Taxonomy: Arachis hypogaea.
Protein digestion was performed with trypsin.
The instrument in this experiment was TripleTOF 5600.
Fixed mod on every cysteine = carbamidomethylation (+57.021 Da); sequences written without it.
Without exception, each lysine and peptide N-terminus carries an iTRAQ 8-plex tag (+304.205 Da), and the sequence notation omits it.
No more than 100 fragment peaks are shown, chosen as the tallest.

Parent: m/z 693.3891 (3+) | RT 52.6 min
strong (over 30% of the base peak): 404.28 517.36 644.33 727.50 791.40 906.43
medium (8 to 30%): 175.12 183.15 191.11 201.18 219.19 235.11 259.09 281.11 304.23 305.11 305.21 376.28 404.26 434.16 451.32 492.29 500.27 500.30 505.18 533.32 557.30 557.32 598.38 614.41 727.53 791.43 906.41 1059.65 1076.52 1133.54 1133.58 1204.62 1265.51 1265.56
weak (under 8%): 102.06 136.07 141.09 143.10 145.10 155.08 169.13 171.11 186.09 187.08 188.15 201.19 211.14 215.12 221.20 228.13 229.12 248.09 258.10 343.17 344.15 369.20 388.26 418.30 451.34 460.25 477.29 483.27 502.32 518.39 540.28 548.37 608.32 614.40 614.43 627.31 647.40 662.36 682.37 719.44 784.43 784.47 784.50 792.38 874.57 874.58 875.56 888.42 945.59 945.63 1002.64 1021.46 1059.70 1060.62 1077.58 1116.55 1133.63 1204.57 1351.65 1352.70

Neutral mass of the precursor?
2077.145 Da. Working: subtract the proton mass 1.00728 from the m/z, then multiply by 3.

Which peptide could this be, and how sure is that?
#1 VIPIFAGGLDFSGPVER (99%)

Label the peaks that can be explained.
517.36 = b2 | 404.28 = b1 | 727.50 = b4 | 906.43 = y8 | 644.33 = y6 | 791.40 = y7 | 557.30 = y5 | 1059.65 = b8 | 1133.54 = y11 | 500.27 = y4 | 376.28 = a1 | 175.12 = y1 | 1076.52 = y10 | 235.11 = internal-FS | 614.41 = b3 | 183.15 = internal-IP-CO | 228.13 = internal-GGL | 211.14 = internal-IP | 1351.65 = y13 | 540.28 = y5-NH3 | 1204.57 = y12 | 627.31 = y6-NH3 | 945.59 = b6 | 888.42 = y8-H2O | 1002.64 = b7 | 229.12 = internal-LD | 186.09 = internal-AGG | 1116.55 = y11-NH3 | 155.08 = internal-GP | 102.06 = imm(E) | 171.11 = internal-GL | 874.57 = b5

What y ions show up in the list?
y1, y4, y5, y6, y7, y8, y10, y11, y12 and y13.